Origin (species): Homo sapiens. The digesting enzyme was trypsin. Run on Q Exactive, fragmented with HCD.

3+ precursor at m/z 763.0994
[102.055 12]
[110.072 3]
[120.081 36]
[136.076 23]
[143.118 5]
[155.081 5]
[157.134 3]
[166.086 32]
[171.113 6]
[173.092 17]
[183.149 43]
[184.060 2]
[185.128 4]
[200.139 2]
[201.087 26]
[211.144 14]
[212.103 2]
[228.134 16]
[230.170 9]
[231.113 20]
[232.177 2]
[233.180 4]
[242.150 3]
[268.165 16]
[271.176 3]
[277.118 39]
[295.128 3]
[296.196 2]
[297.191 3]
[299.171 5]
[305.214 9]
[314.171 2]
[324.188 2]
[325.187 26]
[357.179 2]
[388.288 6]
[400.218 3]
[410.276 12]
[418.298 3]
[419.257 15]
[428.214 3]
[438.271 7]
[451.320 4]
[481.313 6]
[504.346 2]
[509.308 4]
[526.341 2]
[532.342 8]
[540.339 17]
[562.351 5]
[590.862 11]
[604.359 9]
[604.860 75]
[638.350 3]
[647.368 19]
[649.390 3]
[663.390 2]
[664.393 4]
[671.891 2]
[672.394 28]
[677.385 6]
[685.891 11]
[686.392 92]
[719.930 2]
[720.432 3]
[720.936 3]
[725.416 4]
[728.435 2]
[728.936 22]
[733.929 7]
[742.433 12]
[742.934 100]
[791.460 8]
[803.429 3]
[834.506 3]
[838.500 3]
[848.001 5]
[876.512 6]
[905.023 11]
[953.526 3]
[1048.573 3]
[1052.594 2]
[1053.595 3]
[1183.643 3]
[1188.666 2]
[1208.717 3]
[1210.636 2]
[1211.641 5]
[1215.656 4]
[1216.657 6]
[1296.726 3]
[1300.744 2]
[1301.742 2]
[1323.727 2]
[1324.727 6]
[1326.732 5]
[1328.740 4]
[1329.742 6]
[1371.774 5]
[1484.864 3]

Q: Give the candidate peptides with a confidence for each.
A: [TMTpro]-NLDK[TMTpro]EYLPIGGLAEF
Match probability: 0.99
Also possible: none in contention

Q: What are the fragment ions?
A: 102.055 [imm E], 120.081 [imm F], 136.076 [imm Y], 143.118 [int IG-CO], 157.134 [int LA-CO], 166.086 [y1], 171.113 [int IG], 173.092 [int AE-CO], 183.149 [int LP-CO], 185.128 [int LA], 201.087 [int AE], 211.144 [int LP], 228.134 [int IGG], 242.150 [int GLA], 268.165 [int PIG], 277.118 [y2-H2O], 295.128 [y2], 299.171 [int GGLA], 305.214 [tag ion], 314.171 [int LAE], 325.187 [int PIGG], 419.257 [b1], 438.271 [int PIGGL], 504.346 [a2], 509.308 [int PIGGLA], 532.342 [b2], 540.339 [b4 2+], 562.351 [int K[TMTpro]E], 604.860 [b5 2+], 647.368 [b3], 677.385 [b6-H2O 2+], 686.392 [b6 2+], 725.416 [int K[TMTpro]EY], 733.929 [b7-H2O 2+], 742.934 [b7 2+], 791.460 [b8 2+], 803.429 [y8], 838.500 [int K[TMTpro]EYL], 848.001 [b9 2+], 876.512 [b10 2+], 905.023 [b11 2+], 1052.594 [b14-H2O 2+], 1208.717 [b5], 1371.774 [b6], 1484.864 [b7]

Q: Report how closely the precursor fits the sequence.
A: theoretical_mz=763.0992; error=+0.3 ppm.

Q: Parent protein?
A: Aspartate aminotransferase, mitochondrial (GOT2, P00505), residues 91 to 105.

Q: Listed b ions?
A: b1, b2, b3, b4, b5, b6, b7, b8, b9, b10 and b11.